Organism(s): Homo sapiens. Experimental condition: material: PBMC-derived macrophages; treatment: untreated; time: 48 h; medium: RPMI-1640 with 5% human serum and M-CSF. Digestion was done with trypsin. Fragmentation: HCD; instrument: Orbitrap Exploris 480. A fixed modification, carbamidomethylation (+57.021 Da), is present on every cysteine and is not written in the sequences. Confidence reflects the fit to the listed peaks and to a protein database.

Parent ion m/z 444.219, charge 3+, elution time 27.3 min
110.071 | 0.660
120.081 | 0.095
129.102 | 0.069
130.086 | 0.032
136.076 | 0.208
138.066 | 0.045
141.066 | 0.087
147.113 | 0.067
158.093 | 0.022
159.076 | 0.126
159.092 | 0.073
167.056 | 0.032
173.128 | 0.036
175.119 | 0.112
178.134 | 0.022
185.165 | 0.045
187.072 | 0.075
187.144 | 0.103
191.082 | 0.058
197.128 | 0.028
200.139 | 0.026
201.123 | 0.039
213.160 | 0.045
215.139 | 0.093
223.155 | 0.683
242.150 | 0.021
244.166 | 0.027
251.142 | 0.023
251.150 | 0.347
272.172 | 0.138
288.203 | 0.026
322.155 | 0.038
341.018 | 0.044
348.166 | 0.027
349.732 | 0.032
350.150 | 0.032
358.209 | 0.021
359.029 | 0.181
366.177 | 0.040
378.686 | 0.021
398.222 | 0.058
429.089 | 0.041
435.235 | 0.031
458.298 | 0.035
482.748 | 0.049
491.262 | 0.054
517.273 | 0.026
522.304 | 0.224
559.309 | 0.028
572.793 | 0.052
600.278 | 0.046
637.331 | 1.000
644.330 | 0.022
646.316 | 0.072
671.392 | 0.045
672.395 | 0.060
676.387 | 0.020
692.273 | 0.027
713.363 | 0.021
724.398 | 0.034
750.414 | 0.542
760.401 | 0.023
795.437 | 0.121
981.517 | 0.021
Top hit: GEYWAEHPTIK
Estimated probability: 99%
PTMs: none
Chemical formula: C62H87N15O18
Share of listed intensity explained: 26%
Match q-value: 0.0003
Taxon: Homo sapiens
Measured neutral mass: 1329.635 Da
Residues the ladder does not order: G1-E2, E6-H7, P8-I10
Explained peaks:
110.071 | 0.660 [imm. H]
120.081 | 0.095 [unknown]
129.102 | 0.069 [y1-H2O]
130.086 | 0.032 [y1-NH3]
136.076 | 0.208 [imm. Y]
138.066 | 0.045 [unknown]
141.066 | 0.087 [unknown]
147.113 | 0.067 [y1]
158.093 | 0.022 [unknown]
159.076 | 0.126 [a2]
159.092 | 0.073 [imm. W]
167.056 | 0.032 [unknown]
173.128 | 0.036 [unknown]
175.119 | 0.112 [unknown]
178.134 | 0.022 [unknown]
185.165 | 0.045 [unknown]
187.072 | 0.075 [b2]
187.144 | 0.103 [unknown]
191.082 | 0.058 [unknown]
197.128 | 0.028 [unknown]
200.139 | 0.026 [unknown]
201.123 | 0.039 [unknown]
213.160 | 0.045 [unknown]
215.139 | 0.093 [unknown]
223.155 | 0.683 [unknown]
242.150 | 0.021 [unknown]
244.166 | 0.027 [unknown]
251.142 | 0.023 [unknown]
251.150 | 0.347 [unknown]
272.172 | 0.138 [unknown]
288.203 | 0.026 [unknown]
322.155 | 0.038 [unknown]
341.018 | 0.044 [unknown]
348.166 | 0.027 [unknown]
349.732 | 0.032 [unknown]
350.150 | 0.032 [unknown]
358.209 | 0.021 [unknown]
359.029 | 0.181 [unknown]
366.177 | 0.040 [unknown]
378.686 | 0.021 [unknown]
398.222 | 0.058 [y7++]
429.089 | 0.041 [unknown]
435.235 | 0.031 [unknown]
458.298 | 0.035 [y4]
482.748 | 0.049 [y8-NH3++]
491.262 | 0.054 [y8++]
517.273 | 0.026 [unknown]
522.304 | 0.224 [unknown]
559.309 | 0.028 [unknown]
572.793 | 0.052 [y9++]
600.278 | 0.046 [unknown]
637.331 | 1.000 [unknown]
644.330 | 0.022 [unknown]
646.316 | 0.072 [unknown]
671.392 | 0.045 [unknown]
672.395 | 0.060 [unknown]
676.387 | 0.020 [unknown]
692.273 | 0.027 [unknown]
713.363 | 0.021 [unknown]
724.398 | 0.034 [y6]
750.414 | 0.542 [unknown]
760.401 | 0.023 [unknown]
795.437 | 0.121 [y7]
981.517 | 0.021 [y8]